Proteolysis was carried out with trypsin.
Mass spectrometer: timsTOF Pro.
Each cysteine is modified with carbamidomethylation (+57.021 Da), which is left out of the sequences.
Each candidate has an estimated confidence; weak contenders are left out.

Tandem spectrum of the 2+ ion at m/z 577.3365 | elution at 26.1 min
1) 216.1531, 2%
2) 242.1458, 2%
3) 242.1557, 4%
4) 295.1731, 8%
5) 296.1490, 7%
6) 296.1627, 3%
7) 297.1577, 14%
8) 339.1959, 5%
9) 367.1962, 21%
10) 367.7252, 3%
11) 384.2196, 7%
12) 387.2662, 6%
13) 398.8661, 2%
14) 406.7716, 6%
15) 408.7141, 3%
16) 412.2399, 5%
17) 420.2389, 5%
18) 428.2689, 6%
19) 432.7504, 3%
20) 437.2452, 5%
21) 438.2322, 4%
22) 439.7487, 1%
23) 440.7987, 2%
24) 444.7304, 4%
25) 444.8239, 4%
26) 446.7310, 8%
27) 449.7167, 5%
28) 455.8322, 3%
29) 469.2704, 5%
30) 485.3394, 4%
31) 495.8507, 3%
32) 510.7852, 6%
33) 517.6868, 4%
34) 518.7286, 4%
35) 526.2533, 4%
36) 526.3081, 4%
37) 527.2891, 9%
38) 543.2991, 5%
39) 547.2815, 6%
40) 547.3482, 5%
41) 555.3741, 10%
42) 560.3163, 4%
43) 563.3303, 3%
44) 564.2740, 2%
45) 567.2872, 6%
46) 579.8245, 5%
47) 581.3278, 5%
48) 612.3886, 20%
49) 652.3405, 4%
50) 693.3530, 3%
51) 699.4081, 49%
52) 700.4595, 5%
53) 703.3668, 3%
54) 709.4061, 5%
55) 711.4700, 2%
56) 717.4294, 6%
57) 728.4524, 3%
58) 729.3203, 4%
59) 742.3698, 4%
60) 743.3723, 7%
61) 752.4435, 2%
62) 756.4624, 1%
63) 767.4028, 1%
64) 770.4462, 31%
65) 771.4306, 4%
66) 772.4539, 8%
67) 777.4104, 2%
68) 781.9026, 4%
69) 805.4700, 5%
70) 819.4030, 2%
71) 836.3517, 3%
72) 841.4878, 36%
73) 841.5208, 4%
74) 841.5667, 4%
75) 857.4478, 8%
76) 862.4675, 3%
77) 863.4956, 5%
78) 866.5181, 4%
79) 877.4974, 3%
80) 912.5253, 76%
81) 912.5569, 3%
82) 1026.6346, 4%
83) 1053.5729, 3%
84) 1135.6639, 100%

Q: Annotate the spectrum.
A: 387.2662 y3, 612.3886 y6, 699.4081 y7, 770.4462 y8, 841.4878 y9, 912.5253 y10, 242.1458 b2, 384.2196 b4, 767.4028 b9, 752.4435 y8-H2O, 412.2399 y9-H2O(2+), 295.1731 b3-H2O, 296.1627 b3-NH3, 367.1962 b4-NH3, 437.2452 b5-H2O, 438.2322 b5-NH3, 652.3405 b8-H2O, 862.4675 b10-H2O

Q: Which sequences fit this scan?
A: QIAAASGAPLVR
Confidence in the match: secure
Close rivals: none

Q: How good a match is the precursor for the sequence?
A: The m/z calculates to 577.3380, so the error is -2.6 ppm.

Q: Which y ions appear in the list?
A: y3, y6, y7, y8, y9 and y10.

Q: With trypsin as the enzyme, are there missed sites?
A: There are none.

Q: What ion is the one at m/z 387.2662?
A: The peak at m/z 387.2662 is assigned to y3, which represents the last 3 residues (LVR), charge 1+.